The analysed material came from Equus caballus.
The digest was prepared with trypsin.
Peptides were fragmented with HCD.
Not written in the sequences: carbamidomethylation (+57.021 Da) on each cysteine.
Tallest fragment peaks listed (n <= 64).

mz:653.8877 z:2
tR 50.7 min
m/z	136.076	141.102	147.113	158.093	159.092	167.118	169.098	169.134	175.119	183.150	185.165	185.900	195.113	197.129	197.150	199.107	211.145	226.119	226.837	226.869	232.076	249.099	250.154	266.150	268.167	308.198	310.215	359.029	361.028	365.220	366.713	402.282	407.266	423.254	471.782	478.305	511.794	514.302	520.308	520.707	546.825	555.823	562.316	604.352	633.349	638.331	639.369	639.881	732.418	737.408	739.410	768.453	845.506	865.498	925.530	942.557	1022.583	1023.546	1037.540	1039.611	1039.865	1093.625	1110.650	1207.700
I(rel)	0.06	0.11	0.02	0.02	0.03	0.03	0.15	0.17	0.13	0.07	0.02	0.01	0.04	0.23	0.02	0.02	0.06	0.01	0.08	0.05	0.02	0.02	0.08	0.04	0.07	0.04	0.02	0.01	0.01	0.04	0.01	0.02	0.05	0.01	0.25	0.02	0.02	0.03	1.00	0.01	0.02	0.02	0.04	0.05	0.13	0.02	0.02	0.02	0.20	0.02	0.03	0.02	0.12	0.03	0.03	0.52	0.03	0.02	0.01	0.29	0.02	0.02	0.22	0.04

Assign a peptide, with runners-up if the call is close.
VPAPPLVACVKR (prob. 0.99)

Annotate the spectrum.
141.102 is PA-CO internal; 158.093 is y1-NH3; 167.118 is PP-CO internal; 169.098 is PA internal; 169.134 is a2; 175.119 is y1; 183.150 is PL-CO internal; 195.113 is PP internal; 197.129 is b2; 211.145 is PL internal; 232.076 is AC internal; 250.154 is b3-H2O; 266.150 is PAP internal; 268.167 is b3; 308.198 is PPL internal; 310.215 is PLV internal; 365.220 is b4; 366.713 is y6++; 402.282 is y3; 407.266 is PPLV internal; 423.254 is y7++; 471.782 is y8++; 478.305 is PPLVA internal; 511.794 is y9-NH3++; 520.308 is y9++; 555.823 is y10++; 562.316 is y4; 604.352 is y11++; 633.349 is y5; 638.331 is PPLVAC internal; 732.418 is y6; 845.506 is y7; 925.530 is y8-NH3; 942.557 is y8; 1022.583 is y9-NH3; 1039.611 is y9; 1093.625 is y10-NH3; 1110.650 is y10; 1207.700 is y11

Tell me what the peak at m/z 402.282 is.
You are looking at y3 at m/z 402.282, which corresponds to the last 3 residues (VKR), charge 1+.